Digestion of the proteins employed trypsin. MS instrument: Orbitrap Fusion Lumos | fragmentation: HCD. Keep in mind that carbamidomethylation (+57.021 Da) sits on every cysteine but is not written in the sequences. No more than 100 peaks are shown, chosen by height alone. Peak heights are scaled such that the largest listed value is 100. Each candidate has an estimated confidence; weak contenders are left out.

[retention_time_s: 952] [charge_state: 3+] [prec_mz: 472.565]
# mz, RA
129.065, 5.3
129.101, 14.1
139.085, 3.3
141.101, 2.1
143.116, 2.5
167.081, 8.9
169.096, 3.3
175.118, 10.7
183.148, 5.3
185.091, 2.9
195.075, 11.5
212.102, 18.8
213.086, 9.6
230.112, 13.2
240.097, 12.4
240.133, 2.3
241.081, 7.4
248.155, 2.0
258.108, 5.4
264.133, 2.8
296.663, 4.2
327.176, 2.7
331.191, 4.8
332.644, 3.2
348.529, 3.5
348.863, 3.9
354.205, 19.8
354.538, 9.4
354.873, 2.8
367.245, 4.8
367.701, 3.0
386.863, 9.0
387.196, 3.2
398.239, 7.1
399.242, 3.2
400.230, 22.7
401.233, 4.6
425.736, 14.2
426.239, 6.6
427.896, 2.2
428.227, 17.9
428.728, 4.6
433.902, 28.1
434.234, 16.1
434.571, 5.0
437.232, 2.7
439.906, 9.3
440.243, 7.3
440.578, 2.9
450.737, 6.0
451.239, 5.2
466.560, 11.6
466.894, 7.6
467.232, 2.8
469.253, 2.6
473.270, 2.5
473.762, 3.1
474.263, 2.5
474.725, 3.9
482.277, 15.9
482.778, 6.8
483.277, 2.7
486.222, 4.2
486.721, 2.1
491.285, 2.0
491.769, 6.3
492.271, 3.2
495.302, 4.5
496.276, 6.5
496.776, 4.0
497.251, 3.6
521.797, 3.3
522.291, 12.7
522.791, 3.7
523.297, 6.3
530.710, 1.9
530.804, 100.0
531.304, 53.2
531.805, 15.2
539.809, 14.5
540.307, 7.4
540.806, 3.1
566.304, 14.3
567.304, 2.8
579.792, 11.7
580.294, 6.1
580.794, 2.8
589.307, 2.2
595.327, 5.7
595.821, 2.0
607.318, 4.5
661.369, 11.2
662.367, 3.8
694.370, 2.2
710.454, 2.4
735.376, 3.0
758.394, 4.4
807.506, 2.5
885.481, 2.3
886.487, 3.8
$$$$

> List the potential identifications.
1) QEPLRQPS[+79.9663]PQR, confident, 99%

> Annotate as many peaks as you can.
y1 at 175.118, y3 at 400.230, y5^2 at 332.644, y7^2 at 474.725, y9^2 at 579.792, y9^3 at 386.863, b2 at 258.108, y4-H3PO4 at 469.253, y5-H3PO4 at 566.304, y7-H3PO4^2 at 425.736, y8-H3PO4^2 at 482.277, y9-H3PO4^2 at 530.804, y10-H3PO4^2 at 595.327, b2-H2O at 240.097, b2-NH3 at 241.081, b5-NH3 at 607.318, b6-NH3 at 735.376, b6-H2O^2 at 367.701, a2 at 230.112, prec-H3PO4^3 at 439.906, prec-H2O^3 at 466.560, internal-PLR at 367.245, internal-PLRQ at 495.302, y9^3 M+1 at 387.196, y3 M+1 at 401.233, y7-H3PO4^2 M+1 at 426.239, prec-H3PO4^3 M+1 at 440.243, prec-H3PO4^3 M+2 at 440.578, prec-H2O^3 M+1 at 466.894, prec-H2O^3 M+2 at 467.232, y8-H3PO4^2 M+1 at 482.778, y8-H3PO4^2 M+2 at 483.277, y9-H3PO4^2 M+1 at 531.304, y9-H3PO4^2 M+2 at 531.805, y5-H3PO4 M+1 at 567.304, y9^2 M+1 at 580.294, y9^2 M+2 at 580.794